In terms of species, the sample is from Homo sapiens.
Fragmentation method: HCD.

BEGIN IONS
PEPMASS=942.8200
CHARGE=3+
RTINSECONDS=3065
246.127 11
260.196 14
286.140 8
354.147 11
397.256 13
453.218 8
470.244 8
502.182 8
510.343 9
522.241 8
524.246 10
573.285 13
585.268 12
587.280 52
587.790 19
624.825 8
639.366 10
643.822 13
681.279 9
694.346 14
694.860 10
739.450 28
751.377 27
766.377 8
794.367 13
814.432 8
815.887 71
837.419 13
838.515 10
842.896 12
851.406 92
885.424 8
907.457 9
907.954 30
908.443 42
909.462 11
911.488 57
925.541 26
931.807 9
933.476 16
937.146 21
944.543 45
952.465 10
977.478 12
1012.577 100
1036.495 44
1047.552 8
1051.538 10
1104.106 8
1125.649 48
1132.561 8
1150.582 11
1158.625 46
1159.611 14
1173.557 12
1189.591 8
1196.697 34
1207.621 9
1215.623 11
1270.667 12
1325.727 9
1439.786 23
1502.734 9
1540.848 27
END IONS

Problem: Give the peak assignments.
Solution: y9 at 1012.577, b15^2+ at 851.406, b14^2+ at 815.887, b10^2+ at 587.280, y10 at 1125.649, b9 at 1036.495, y11 at 1196.697, b16^2+ at 907.954, y6 at 739.450, b13^2+ at 751.377, y14 at 1540.848, y8 at 925.541, y13 at 1439.786, prec-17^3+ at 937.146, y2 at 260.196, b12^2+ at 694.346, b11^2+ at 643.822, b7 at 794.367, y3 at 397.256, b15-17^2+ at 842.896, b10 at 1173.557, b22^2+ at 1215.623, y7 at 838.515, b6 at 681.279, b8 at 907.457, y12 at 1325.727, y4 at 510.343, a7 at 766.377, b3 at 286.140

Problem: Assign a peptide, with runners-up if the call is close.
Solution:
* LGDEHELLEHLTNEALSSVTQLHLK, 0.90